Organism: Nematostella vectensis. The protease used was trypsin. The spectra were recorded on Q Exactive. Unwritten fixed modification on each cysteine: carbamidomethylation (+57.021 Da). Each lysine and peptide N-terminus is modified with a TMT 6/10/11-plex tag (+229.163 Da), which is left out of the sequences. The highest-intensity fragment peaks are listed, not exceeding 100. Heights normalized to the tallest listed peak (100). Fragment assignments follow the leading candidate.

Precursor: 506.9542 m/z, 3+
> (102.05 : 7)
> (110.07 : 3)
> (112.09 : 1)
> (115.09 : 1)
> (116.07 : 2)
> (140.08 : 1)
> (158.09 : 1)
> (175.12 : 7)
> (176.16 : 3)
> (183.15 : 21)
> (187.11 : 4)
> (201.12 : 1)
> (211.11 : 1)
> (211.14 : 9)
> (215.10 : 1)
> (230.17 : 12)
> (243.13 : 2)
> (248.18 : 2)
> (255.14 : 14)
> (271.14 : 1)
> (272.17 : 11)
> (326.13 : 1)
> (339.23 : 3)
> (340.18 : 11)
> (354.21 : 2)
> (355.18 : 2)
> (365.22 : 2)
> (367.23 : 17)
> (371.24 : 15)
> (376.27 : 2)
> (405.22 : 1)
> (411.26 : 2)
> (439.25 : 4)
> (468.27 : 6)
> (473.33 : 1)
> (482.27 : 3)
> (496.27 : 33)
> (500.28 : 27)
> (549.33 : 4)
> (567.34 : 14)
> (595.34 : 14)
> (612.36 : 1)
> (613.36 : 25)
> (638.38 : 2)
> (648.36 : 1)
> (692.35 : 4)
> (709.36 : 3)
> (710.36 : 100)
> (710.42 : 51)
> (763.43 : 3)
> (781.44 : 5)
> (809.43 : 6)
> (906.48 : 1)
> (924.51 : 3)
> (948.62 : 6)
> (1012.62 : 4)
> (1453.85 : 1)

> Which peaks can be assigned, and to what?
175.12 [y1] | 272.17 [y2] | 371.24 [y3] | 500.28 [y4] | 613.36 [y5] | 710.42 [y6] | 924.51 [y8] | 367.23 [b1] | 496.27 [b2] | 595.34 [b3] | 710.36 [b4] | 809.43 [b5] | 405.22 [b5²⁺] | 906.48 [b6] | 158.09 [y1-NH3] | 255.14 [y2-NH3] | 354.21 [y3-NH3] | 482.27 [y4-H2O] | 692.35 [b4-H2O] | 339.23 [a1] | 468.27 [a2] | 567.34 [a3] | 781.44 [a5] | 183.15 [PL-CO internal] | 187.11 [VD-CO internal] | 211.14 [PL internal] | 215.10 [VD internal] | 243.13 [LE internal] | 340.18 [PLE internal] | 439.25 [VPLE internal] | 102.05 [imm(E)] | 110.07 [imm(H)] | 112.09 [imm(R-NH3)] | 230.17 [tag ion]

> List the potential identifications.
HEVDVPLEVPR [0.99]

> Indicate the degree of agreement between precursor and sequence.
From the calculated m/z, 506.9541, an error of +0.2 ppm follows.

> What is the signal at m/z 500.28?
The annotation at m/z 500.28 is y4, which stands for the last 4 residues (EVPR), charge 1+.

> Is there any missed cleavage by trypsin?
There are none.